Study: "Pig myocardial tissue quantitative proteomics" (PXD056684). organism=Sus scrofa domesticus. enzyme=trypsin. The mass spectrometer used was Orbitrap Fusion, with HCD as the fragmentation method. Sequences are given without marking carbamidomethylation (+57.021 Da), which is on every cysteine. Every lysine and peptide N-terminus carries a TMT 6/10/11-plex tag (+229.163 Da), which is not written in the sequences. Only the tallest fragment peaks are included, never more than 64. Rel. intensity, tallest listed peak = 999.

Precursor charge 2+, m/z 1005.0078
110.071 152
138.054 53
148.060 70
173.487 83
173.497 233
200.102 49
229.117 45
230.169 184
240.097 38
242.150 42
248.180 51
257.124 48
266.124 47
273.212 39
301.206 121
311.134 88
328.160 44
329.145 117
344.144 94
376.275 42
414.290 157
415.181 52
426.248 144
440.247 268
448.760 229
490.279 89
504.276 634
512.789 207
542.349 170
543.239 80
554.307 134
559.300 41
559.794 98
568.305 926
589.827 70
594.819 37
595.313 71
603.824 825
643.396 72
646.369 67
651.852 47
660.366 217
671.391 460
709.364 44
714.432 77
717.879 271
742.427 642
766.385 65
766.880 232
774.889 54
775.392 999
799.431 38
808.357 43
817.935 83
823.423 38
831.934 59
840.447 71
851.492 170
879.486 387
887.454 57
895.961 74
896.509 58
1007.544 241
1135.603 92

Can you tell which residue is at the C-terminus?
Glutamate, E.

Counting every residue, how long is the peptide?
It has 16 residues.

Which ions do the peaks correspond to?
148.060 is y1 +E, 301.206 is b1 +A, 414.290 is b2 +L, 542.349 is b3 +Q, 671.391 is b4 +E, 742.427 is b5 +A, 879.486 is b6 +H, 1007.544 is b7 +Q, 1135.603 is b8 +Q, 568.305 is b8++, 603.824 is b9++ +A, 660.366 is b10++ +L, 717.879 is b11++ +D, 775.392 is b12++ +D, 831.934 is b13++ +L, 895.961 is b14++ +Q, 329.145 is y3-H2O, 559.300 is b8-H2O++, 559.794 is b8-NH3++, 594.819 is b9-H2O++, 595.313 is b9-NH3++, 651.852 is b10-NH3++, 709.364 is b11-NH3++, 766.385 is b12-H2O++, 766.880 is b12-NH3++, 823.423 is b13-NH3++, 887.454 is b14-NH3++, 273.212 is a1, 643.396 is a4, 714.432 is a5, 851.492 is a6, 200.102 is internal QA, 229.117 is internal LD, 242.150 is internal LQ, 257.124 is internal QQ, 266.124 is internal HQ, 328.160 is internal QQA, 344.144 is internal LDD, 415.181 is internal ALDD, 110.071 is Imm-H, 230.169 is tag ion

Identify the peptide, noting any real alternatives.
1. ALQEAHQQALDDLQAE [firm]

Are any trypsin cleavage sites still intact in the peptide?
There are none.